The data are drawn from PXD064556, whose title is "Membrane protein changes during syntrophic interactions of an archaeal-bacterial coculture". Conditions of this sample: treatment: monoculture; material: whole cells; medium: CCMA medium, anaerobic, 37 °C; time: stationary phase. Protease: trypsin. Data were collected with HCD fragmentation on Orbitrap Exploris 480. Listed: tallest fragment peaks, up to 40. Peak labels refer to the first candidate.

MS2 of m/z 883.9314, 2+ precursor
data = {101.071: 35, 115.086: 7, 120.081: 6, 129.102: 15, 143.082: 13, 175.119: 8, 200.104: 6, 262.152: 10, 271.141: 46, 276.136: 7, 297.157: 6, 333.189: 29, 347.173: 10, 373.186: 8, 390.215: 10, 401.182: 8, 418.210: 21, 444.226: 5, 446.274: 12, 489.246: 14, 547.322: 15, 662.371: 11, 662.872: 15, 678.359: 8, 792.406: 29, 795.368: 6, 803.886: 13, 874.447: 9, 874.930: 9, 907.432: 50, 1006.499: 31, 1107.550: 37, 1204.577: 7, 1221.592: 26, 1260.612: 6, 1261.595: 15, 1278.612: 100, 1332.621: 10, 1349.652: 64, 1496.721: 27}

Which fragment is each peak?
y1: 175.119
y2: 262.152
y3: 333.189
y4: 446.274
y5: 547.322
y6: 678.359
y7: 792.406
y8: 907.432
y9: 1006.499
y10: 1107.550
y11: 1221.592
y12: 1278.612
y13: 1349.652
y14: 1496.721
b2: 143.082
b3: 271.141
b4: 418.210
b5: 489.246
y12-H2O: 1260.612
y12-NH3: 1261.595
y13-NH3: 1332.621
y15-H2O²⁺: 803.886
b4-NH3: 401.182
a2: 115.086
a4: 390.215
p-H2O²⁺: 874.930
internal AQ: 200.104
internal QF: 276.136
internal AQF: 347.173
immonium Q: 101.071
immonium F: 120.081

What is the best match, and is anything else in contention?
* AAQFAGNTVDNMTIASR - 99%

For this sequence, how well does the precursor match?
The deviation from the calculated m/z of 883.9281 is +3.7 ppm.